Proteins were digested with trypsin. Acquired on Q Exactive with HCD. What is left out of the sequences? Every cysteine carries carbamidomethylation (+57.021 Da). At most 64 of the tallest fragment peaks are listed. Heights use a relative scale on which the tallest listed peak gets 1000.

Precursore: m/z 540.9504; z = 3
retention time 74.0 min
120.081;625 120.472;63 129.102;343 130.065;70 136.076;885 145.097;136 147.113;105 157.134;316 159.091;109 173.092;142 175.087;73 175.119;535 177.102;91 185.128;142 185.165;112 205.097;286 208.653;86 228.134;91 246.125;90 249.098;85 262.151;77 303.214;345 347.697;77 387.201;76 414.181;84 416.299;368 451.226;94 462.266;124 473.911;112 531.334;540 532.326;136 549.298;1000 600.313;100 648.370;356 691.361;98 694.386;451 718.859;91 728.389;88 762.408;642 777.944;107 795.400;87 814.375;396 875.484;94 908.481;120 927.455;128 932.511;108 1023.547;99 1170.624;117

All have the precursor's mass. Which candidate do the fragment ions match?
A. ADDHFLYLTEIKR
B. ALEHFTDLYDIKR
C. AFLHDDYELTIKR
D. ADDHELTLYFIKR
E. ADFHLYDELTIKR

Answer: B
Tally of matched b and y ions: 4 for A, 14 for B, 4 for C, 4 for D and 4 for E.

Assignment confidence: 99%
What each peak is: 175.119 is y1, 303.214 is y2, 416.299 is y3, 208.653 is y3 2+, 531.334 is y4, 694.386 is y5, 347.697 is y5 2+, 1023.547 is y8, 1170.624 is y9, 718.859 is y11 2+, 185.128 is b2, 451.226 is b4, 814.375 is b7, 927.455 is b8, 157.134 is a2, 120.081 is immonium F, 136.076 is immonium Y